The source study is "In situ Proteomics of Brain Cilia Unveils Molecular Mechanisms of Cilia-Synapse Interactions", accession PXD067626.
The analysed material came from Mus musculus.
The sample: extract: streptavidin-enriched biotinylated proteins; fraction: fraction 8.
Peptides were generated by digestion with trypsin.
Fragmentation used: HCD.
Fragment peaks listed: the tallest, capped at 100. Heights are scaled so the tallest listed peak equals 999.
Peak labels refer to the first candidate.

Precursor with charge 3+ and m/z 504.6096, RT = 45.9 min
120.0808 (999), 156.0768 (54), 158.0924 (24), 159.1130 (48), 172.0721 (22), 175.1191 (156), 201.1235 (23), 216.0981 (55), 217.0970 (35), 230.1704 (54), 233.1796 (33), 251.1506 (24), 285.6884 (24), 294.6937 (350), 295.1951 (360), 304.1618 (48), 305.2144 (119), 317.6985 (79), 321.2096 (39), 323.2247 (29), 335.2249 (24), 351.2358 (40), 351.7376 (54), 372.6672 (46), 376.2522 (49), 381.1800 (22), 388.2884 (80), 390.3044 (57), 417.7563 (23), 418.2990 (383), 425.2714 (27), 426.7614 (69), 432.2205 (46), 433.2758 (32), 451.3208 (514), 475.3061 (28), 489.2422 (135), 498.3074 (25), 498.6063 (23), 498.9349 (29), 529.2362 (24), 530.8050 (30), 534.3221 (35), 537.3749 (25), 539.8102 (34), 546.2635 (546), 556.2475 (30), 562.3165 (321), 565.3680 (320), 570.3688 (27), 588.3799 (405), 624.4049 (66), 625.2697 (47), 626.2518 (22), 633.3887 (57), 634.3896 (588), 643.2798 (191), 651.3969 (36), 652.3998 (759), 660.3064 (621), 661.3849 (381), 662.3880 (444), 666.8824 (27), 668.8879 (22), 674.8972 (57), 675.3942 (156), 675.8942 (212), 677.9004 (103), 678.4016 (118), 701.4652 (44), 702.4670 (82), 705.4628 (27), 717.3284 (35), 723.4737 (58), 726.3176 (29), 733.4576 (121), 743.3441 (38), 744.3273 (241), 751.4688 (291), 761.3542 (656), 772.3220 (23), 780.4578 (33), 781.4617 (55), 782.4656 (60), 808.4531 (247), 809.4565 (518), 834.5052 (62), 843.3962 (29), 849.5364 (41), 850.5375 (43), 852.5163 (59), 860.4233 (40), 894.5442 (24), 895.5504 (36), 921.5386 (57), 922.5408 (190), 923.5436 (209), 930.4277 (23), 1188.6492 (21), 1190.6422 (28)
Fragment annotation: 120.0808 is immonium F | 158.0924 is y1-NH3 | 172.0721 is NG internal | 175.1191 is y1 | 201.1235 is VT internal | 216.0981 is TN internal | 304.1618 is y2 | 305.2144 is intact tag | 372.6672 is y7-NH3++ | 381.1800 is y7++ | 390.3044 is a1 | 418.2990 is b1 | 432.2205 is y3 | 489.2422 is y4 | 498.6063 is parent-H2O+++ | 498.9349 is parent-NH3+++ | 529.2362 is y5-NH3 | 537.3749 is a2 | 546.2635 is y5 | 565.3680 is b2 | 624.4049 is a3 | 634.3896 is b3-H2O | 643.2798 is y6-NH3 | 652.3998 is b3 | 660.3064 is y6 | 723.4737 is a4 | 733.4576 is b4-H2O | 743.3441 is y7-H2O | 744.3273 is y7-NH3 | 751.4688 is b4 | 761.3542 is y7 | 834.5052 is b5-H2O | 843.3962 is y8-NH3 | 852.5163 is b5 | 860.4233 is y8 | 930.4277 is y9-NH3 | 1190.6422 is b9-H2O
Call: (+304.21)-IFSVTNGGQER (99%)
Theoretical neutral mass: 1510.8064 Da
Precursor mass error: +0.3 ppm
Explained intensity: 52%
Bonds covered: 10 of 10
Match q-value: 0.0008
Source protein: Amine oxidase [flavin-containing] A (Maoa, Q64133)